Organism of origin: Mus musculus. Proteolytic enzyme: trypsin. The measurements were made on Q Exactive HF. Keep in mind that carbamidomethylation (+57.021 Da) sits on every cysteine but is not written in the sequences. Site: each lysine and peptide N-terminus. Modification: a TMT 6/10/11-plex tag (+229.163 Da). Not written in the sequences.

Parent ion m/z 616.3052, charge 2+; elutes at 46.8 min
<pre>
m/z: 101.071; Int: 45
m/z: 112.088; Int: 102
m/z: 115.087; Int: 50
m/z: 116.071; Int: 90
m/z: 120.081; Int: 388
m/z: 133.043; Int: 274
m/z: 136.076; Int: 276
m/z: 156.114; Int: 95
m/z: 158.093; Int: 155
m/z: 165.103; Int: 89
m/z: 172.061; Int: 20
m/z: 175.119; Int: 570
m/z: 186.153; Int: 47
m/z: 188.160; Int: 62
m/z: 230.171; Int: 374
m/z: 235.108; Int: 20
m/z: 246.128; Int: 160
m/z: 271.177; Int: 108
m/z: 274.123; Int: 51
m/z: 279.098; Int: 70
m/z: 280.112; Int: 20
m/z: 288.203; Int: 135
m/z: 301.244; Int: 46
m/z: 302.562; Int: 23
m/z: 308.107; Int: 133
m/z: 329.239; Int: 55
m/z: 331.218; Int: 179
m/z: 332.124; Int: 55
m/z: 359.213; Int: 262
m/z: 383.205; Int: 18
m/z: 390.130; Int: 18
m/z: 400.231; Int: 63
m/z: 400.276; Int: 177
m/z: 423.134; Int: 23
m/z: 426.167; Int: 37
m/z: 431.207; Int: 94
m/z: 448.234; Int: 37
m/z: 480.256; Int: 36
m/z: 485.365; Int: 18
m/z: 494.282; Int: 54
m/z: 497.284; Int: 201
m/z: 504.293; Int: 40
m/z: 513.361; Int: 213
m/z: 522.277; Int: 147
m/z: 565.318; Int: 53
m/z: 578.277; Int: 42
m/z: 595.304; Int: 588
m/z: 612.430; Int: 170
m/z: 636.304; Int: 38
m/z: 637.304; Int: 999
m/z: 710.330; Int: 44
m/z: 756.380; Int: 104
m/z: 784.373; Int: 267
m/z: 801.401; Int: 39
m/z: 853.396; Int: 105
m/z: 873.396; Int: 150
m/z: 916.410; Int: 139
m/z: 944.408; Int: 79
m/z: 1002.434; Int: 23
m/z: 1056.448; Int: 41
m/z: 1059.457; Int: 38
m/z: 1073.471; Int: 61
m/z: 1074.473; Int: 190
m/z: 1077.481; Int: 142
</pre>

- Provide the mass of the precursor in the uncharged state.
  Applying (m/z − 1.00728) × 2 yields 1230.596 Da.

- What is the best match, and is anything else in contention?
  #1 EYDFCIR, very strong, 99%

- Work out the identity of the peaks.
  - immonium R-NH3, 112.088
- immonium F, 120.081
- immonium C(cam), 133.043
- immonium Y, 136.076
- y1-NH3, 158.093
- y1, 175.119
- cleaved tag, 230.171
- internal-CI-CO, 246.128
- y2-NH3, 271.177
- internal-CI, 274.123
- internal-YD, 279.098
- internal-FC-CO, 280.112
- y2, 288.203
- internal-FC, 308.107
- a1, 331.218
- b1, 359.213
- internal-DFC, 423.134
- internal-YDF, 426.167
- y3-NH3, 431.207
- y3, 448.234
- a2, 494.282
- b2, 522.277
- y4-NH3, 578.277
- y4, 595.304
- b3, 637.304
- y5, 710.330
- a4, 756.380
- b4, 784.373
- y6, 873.396
- a5, 916.410
- b5, 944.408
Likely co-fragmented peptide: VALVYGQM[Oxidation]NEPPGAR [z=3] - y4 400.231, b2 400.276, y5 497.284, b3 513.361, b4 612.430